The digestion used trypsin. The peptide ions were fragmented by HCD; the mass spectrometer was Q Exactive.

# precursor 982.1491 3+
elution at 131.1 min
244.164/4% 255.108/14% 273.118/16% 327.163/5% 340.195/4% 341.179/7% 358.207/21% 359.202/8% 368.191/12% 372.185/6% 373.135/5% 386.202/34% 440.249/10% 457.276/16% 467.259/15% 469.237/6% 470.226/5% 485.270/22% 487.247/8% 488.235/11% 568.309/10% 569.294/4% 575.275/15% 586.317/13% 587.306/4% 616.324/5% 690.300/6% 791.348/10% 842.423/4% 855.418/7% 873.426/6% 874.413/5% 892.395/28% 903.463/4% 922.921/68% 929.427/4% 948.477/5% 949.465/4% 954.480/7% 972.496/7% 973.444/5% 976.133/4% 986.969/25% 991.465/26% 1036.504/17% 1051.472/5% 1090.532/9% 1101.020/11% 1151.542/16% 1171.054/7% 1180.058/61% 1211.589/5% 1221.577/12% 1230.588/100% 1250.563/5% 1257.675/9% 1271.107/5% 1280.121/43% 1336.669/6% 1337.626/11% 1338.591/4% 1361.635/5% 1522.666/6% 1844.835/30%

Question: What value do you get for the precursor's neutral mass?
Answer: Subtract 1.00728 from the m/z and multiply the result by 3: 2943.425 Da.

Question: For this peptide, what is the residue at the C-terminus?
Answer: The residue is arginine (R).

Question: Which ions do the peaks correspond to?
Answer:
ion	m/z
y3	359.202
y5	575.275
y6	690.300
y7	791.348
y8	892.395
y9	991.465
y10	1090.532
y11	1250.563
y15	1522.666
y18	1844.835
y18^2+	922.921
y19^2+	986.969
y20^2+	1036.504
y21^2+	1101.020
y22^2+	1151.542
y23^2+	1180.058
y24^2+	1230.588
y25^2+	1280.121
y26^2+	1336.669
b4	273.118
b5	386.202
b6	485.270
b7	586.317
b10	873.426
b11	972.496
y23-H2O^2+	1171.054
y24-H2O^2+	1221.577
y25-H2O^2+	1271.107
b4-H2O	255.108
b5-H2O	368.191
b6-H2O	467.259
b7-H2O	568.309
b10-H2O	855.418
b11-H2O	954.480
a5	358.207
a6	457.276
prec-H2O^3+	976.133

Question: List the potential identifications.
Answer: GGSALVTGTEVKPPQGGASC[Carbamidomethyl]VVTTDSESPR [high]

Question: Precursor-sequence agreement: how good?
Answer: The calculated value is m/z 982.1487, and the resulting error is +0.4 ppm.

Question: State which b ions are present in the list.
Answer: b4, b5, b6, b7, b10 and b11.

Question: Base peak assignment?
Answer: m/z 1230.588: y24^2+, the last 24 residues (TGTEVKPPQGGASCVVTTDSESPR), charge 2+.